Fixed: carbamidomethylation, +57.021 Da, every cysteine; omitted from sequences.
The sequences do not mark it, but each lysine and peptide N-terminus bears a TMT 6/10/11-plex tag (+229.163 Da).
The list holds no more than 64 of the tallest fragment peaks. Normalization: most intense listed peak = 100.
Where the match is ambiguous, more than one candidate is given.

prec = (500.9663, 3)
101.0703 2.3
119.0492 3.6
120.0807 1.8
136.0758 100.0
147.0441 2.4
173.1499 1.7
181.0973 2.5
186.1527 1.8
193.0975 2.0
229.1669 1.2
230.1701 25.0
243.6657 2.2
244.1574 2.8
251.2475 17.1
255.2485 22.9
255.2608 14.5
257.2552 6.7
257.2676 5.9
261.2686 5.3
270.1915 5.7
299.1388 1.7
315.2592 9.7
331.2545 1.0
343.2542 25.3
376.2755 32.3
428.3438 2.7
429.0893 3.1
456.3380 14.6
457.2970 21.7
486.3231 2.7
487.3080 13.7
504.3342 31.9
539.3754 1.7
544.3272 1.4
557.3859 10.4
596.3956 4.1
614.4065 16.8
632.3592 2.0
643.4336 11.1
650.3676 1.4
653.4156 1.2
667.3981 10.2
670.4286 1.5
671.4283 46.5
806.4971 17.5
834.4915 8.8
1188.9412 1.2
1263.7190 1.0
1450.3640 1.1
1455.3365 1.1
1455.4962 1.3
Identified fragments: 376.28 y1 +K; 504.33 y2 +Q; 667.40 y3 +Y; 343.25 b1 +L; 456.34 b2 +L; 557.39 b3 +T; 614.41 b4 +G; 671.43 b5 +G; 834.49 b6 +Y; 486.32 y2-H2O; 487.31 y2-NH3; 244.16 y2-NH3++; 650.37 y3-NH3; 539.38 b3-H2O; 596.40 b4-H2O; 653.42 b5-H2O; 315.26 a1; 428.34 a2; 643.43 a5; 806.50 a6; 101.07 imm. Q; 136.08 imm. Y; 230.17 whole tag
First choice: LLTGGYYQK
Posterior probability: 99%
Modified residues: only the fixed ones; Calculated monoisotopic mass: 1499.8754 Da; Mass error: +1.1 ppm; Matched intensity: 74%; Observed mass: 1499.877 Da; Residues the ladder does not order: none

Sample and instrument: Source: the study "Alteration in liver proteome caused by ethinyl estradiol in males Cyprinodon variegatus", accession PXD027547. Taxon: Cyprinodon variegatus. Experimental condition: run type: fraction series; material: liver; sex: male; TMT mix: 5 ethinyl estradiol 100 ng/L pools and 5 solvent control (DMSO) pools; time: 7 days exposure. The protease here was trypsin. Data were collected on LTQ Orbitrap Elite.